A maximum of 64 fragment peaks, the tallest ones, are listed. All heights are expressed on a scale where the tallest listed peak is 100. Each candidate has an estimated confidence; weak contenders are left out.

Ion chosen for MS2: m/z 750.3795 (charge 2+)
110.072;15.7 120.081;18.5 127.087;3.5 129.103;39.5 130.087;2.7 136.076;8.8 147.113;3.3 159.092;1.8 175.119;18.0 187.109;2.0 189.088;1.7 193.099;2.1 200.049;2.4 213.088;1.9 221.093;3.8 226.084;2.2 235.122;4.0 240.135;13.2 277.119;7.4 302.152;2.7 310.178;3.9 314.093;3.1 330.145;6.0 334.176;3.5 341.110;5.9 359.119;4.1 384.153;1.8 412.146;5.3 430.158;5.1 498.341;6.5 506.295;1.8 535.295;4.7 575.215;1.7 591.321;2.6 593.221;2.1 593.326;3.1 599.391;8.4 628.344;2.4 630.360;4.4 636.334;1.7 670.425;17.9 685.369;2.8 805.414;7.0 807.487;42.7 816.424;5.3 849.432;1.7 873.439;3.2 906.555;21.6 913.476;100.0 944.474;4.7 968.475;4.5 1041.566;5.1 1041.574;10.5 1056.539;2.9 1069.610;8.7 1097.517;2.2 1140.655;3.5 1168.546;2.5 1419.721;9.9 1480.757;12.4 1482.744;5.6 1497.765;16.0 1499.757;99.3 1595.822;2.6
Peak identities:
- immonium F, 120.081
- y1, 175.119
- a3, 302.152
- b3, 330.145
- y5, 630.360
- y7, 816.424
- y8, 913.476
- y9, 1041.566
- b10, 1097.517
- p, 1499.757
Assignment: [Gln->pyro-Glu]-QAFEKPGELNIDR
Assignment confidence: 0.99
Modified residues: cyclisation to pyroglutamate on the N-terminus | Theoretical neutral mass: 1498.7416 Da | Precursor error: +1.9 ppm | Share of listed intensity explained: 42% | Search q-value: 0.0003 | Order not fixed by the main ion series: Q1-F3, G7-E8, L9-N10, I11-D12

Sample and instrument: Species of origin: Enterobacter cloacae. Experimental condition: strain: ATCC 23355; material: cell lysate; extract: streptavidin enrichment of click-labelled proteins. The proteins were cleaved with trypsin. Which instrument? Q Exactive Plus. Processing: isotope clusters collapsed and converted to charge 1; other peaks left as measured.